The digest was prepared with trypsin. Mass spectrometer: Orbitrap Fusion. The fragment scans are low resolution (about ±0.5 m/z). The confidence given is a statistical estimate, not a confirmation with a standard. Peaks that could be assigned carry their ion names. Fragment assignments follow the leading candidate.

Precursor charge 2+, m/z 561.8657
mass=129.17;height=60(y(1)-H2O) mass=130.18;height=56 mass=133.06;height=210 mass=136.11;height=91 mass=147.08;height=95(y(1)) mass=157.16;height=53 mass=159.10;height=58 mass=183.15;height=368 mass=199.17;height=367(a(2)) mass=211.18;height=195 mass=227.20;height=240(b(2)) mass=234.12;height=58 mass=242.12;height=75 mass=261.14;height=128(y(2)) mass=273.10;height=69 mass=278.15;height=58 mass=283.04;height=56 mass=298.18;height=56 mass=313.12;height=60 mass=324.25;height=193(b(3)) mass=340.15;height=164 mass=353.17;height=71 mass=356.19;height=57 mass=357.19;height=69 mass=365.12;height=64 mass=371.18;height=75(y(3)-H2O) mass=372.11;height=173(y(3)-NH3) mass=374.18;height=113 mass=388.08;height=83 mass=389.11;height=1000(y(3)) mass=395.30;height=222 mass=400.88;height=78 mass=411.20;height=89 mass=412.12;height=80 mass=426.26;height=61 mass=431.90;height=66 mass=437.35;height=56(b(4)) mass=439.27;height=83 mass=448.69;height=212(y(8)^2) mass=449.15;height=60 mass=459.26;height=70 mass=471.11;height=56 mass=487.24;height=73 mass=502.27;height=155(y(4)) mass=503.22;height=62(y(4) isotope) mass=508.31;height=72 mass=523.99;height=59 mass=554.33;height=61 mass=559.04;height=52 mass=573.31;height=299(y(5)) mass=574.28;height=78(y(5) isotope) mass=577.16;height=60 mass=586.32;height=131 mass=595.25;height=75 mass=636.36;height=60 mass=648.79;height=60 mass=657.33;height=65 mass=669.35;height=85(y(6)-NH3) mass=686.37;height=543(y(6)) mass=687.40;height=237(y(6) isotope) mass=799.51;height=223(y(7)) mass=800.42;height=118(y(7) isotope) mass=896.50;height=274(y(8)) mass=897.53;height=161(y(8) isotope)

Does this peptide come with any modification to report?
Nope.

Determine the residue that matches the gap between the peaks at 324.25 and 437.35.
Observed 113.10, residue mass 113.08, matched to leucine or isoleucine (L/I).

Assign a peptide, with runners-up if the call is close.
ILPLLAIQNK (confident, 99%)

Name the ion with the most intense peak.
m/z 389.11 is identified as y(3), representing the last 3 residues (QNK), charge 1+.

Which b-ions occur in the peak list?
b2, b3 and b4.

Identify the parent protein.
Alpha/beta hydrolase fold (Tery_3023, Q10ZZ8), residues 71 to 80.

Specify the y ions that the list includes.
y1, y2, y3, y4, y5, y6, y7 and y8.